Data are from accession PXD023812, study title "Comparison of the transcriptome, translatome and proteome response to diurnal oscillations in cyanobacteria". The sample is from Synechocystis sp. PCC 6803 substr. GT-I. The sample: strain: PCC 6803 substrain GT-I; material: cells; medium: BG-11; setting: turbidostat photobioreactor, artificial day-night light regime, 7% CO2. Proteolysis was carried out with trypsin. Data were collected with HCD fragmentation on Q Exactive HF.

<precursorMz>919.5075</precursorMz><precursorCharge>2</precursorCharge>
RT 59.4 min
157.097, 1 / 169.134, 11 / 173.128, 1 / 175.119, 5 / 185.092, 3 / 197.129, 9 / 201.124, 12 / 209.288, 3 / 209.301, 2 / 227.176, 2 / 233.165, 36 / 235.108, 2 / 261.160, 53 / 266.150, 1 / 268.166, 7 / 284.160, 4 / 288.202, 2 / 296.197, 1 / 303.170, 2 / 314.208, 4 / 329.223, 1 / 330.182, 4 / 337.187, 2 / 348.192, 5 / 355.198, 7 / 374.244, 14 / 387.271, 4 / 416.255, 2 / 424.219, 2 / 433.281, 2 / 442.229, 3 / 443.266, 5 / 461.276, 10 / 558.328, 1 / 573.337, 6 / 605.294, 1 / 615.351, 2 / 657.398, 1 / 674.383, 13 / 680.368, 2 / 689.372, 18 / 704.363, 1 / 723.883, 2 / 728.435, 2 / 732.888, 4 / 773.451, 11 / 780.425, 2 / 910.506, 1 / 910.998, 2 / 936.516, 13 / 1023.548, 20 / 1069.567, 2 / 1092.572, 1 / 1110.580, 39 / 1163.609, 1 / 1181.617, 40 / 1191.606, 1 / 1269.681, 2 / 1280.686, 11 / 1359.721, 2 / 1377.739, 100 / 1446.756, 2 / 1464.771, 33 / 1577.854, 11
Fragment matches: 175.119 y1, 288.202 y2, 387.271 y3, 573.337 y5, 674.383 y6, 773.451 y7, 936.516 y8, 1023.548 y9, 1110.580 y10, 1181.617 y11, 1280.686 y12, 1377.739 y13, 689.372 y13 2+, 1464.771 y14, 732.888 y14 2+, 1577.854 y15, 261.160 b2, 374.244 b3, 461.276 b4, 558.328 b5, 657.398 b6, 728.435 b7, 1092.572 y10-H2O, 1163.609 y11-H2O, 1359.721 y13-H2O, 680.368 y13-H2O 2+, 1446.756 y14-H2O, 723.883 y14-H2O 2+, 780.425 y15-H2O 2+, 443.266 b4-H2O, 233.165 a2, 433.281 a4, 910.506 precursor-H2O 2+, 910.998 precursor-NH3 2+, 157.097 int. SP-CO, 169.134 int. PV-CO, 173.128 int. LS-CO, 185.092 int. SP, 197.129 int. PV, 201.124 int. LS, 227.176 int. LL, 266.150 int. SPV-H2O, 268.166 int. PVA, 284.160 int. SPV, 296.197 int. LLS-H2O, 314.208 int. LLS, 355.198 int. SPVA, 442.229 int. PVASS, 605.294 int. PVASSY
Candidate peptides: {"FLLSPVASSYVTGEVLR": "firm, 99%"}
Formula: C85H136N20O25
Calculated monoisotopic mass: 1836.9985 Da
Precursor mass error: +1.0 ppm
Share of listed intensity explained: 94%
Bond coverage: 14 of 16
Protein: Acetoacetyl-CoA reductase (phaB, P73826)
Residues: 217-233
Specificity: one end was not made by the enzyme